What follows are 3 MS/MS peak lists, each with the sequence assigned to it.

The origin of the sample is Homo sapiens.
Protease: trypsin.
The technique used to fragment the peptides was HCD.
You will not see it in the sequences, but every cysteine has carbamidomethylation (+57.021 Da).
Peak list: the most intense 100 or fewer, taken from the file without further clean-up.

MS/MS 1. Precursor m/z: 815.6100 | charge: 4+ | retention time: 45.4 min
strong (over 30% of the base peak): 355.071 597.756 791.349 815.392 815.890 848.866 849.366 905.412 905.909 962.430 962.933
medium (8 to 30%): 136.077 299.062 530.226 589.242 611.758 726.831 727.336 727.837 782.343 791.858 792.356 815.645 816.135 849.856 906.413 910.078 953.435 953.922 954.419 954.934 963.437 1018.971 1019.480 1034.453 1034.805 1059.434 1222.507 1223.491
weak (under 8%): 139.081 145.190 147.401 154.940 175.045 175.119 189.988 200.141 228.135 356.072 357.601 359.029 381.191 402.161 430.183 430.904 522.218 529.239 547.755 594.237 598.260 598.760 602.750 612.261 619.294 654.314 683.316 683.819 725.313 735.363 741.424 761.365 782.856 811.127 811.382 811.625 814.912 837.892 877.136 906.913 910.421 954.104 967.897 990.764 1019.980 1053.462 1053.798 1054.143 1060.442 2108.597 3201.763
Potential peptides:
* TGDQEERQDYINLDESEAAAFDDEWRR isolated at M+1, high, 90%
Modified residues: none
Species: Homo sapiens
Ions assigned:
m/z 175.119: y1 +R
m/z 761.365: y5
m/z 381.191: y5(2+)
m/z 547.755: y8(2+) +AFD
m/z 683.316: y11(2+) +EAA
m/z 726.831: y12(2+) +S
m/z 791.349: y13(2+) +E
m/z 848.866: y14(2+) +D
m/z 905.412: y15(2+) +L
m/z 962.430: y16(2+) +N
m/z 1018.971: y17(2+) +I
m/z 910.078: y22(3+)
m/z 402.161: b4
m/z 1059.434: b9
m/z 530.226: b9(2+)
m/z 1222.507: b10 +Y
m/z 611.758: b10(2+)
m/z 725.313: b12(2+) +IN
m/z 430.183: y6-NH3(2+)
m/z 782.343: y13-H2O(2+)
m/z 953.435: y16-H2O(2+)
m/z 953.922: y16-NH3(2+)
m/z 602.750: b10-H2O(2+)
m/z 200.141: int(IN-CO)
m/z 228.135: int(IN)
m/z 529.239: int(ERQD)
m/z 136.077: imm. Y
m/z 612.261: b10(2+) M+1
m/z 683.819: y11(2+) M+1
m/z 727.336: y12(2+) M+1
m/z 727.837: y12(2+) M+2
m/z 849.366: y14(2+) M+1
m/z 905.909: y15(2+) M+1
m/z 906.413: y15(2+) M+2
m/z 906.913: y15(2+) M+3
m/z 954.419: y16-NH3(2+) M+1
m/z 962.933: y16(2+) M+1
m/z 963.437: y16(2+) M+2
m/z 1019.480: y17(2+) M+1
m/z 1019.980: y17(2+) M+2
m/z 1060.442: b9 M+1

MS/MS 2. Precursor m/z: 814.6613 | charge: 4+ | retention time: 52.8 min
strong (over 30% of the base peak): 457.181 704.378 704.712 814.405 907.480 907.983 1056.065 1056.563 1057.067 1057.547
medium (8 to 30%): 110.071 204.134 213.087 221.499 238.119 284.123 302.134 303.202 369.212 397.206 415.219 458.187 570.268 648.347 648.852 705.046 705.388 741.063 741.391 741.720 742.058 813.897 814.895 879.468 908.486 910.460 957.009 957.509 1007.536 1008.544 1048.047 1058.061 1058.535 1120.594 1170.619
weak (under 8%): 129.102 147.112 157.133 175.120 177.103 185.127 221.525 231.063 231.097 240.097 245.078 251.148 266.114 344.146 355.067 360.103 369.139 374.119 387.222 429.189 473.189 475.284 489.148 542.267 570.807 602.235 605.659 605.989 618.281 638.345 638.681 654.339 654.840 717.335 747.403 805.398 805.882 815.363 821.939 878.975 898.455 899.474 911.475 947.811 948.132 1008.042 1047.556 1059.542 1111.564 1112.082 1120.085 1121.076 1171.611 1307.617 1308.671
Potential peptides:
* ETAILDDEEQPTVGGGPHLGVYPGHRPGLSR isolated at M+1, high, 90%
Modified residues: none
Species: Homo sapiens
Ions assigned:
m/z 175.120: y1 +R
m/z 648.347: y12(2+)
m/z 821.939: y15(2+) +PHL
m/z 878.975: y17(2+) +GG
m/z 907.480: y18(2+) +G
m/z 957.009: y19(2+) +V
m/z 638.345: y19(3+)
m/z 1007.536: y20(2+) +T
m/z 1056.065: y21(2+) +P
m/z 704.378: y21(3+)
m/z 1120.085: y22(2+) +Q
m/z 231.097: b2 +ET
m/z 302.134: b3 +A
m/z 415.219: b4 +I
m/z 1047.556: y21-NH3(2+)
m/z 213.087: b2-H2O
m/z 284.123: b3-H2O
m/z 397.206: b4-H2O
m/z 387.222: a4
m/z 814.405: prec(4+)
m/z 157.133: int(AI-CO)
m/z 185.127: int(AI)
m/z 245.078: int(DE)
m/z 251.148: int(HL)
m/z 344.146: int(LDD)
m/z 360.103: int(DDE)
m/z 374.119: int(DEE)
m/z 473.189: int(LDDE)
m/z 489.148: int(DDEE)
m/z 110.071: imm. H
m/z 638.681: y19(3+) M+1
m/z 648.852: y12(2+) M+1
m/z 704.712: y21(3+) M+1
m/z 705.046: y21(3+) M+2
m/z 907.983: y18(2+) M+1
m/z 908.486: y18(2+) M+2
m/z 957.509: y19(2+) M+1
m/z 1008.042: y20(2+) M+1
m/z 1008.544: y20(2+) M+2
m/z 1056.563: y21(2+) M+1
m/z 1057.067: y21(2+) M+2
m/z 1120.594: y22(2+) M+1

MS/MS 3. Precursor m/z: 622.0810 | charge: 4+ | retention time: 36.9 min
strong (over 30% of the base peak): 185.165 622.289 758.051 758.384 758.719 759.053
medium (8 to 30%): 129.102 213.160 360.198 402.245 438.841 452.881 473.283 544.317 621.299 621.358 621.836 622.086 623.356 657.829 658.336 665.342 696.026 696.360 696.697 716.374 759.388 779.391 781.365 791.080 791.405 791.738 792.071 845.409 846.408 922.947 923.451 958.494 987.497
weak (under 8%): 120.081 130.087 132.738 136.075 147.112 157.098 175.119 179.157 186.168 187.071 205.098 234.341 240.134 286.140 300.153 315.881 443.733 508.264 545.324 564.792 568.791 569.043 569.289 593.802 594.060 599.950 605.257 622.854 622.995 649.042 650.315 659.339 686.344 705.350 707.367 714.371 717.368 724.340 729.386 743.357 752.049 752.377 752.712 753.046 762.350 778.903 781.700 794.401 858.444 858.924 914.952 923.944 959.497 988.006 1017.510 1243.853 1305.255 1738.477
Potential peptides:
* LVGEIKEEEKNEKLEGDAALNR isolated at M+1, high, 90%
Modified residues: none
Species: Homo sapiens
Ions assigned:
m/z 175.119: y1 +R
m/z 402.245: y3 +LN
m/z 473.283: y4 +A
m/z 544.317: y5 +A
m/z 716.374: y7 +GD
m/z 845.409: y8 +E
m/z 958.494: y9 +L
m/z 665.342: y12(2+) +NEK
m/z 729.386: y13(2+) +K
m/z 858.444: y15(2+) +EE
m/z 922.947: y16(2+) +E
m/z 696.026: y18(3+) +IK
m/z 758.051: y20(3+) +GE
m/z 568.791: y20(4+)
m/z 791.080: y21(3+) +V
m/z 213.160: b2 +LV
m/z 185.165: a2
m/z 129.102: int(VG-CO)
m/z 157.098: int(VG)
m/z 187.071: int(GE)
m/z 286.140: int(VGE)
m/z 300.153: int(GEI)
m/z 186.168: a2 M+1
m/z 545.324: y5 M+1
m/z 569.043: y20(4+) M+1
m/z 569.289: y20(4+) M+2
m/z 696.360: y18(3+) M+1
m/z 696.697: y18(3+) M+2
m/z 758.384: y20(3+) M+1
m/z 758.719: y20(3+) M+2
m/z 759.053: y20(3+) M+3
m/z 846.408: y8 M+1
m/z 923.451: y16(2+) M+1
m/z 959.497: y9 M+1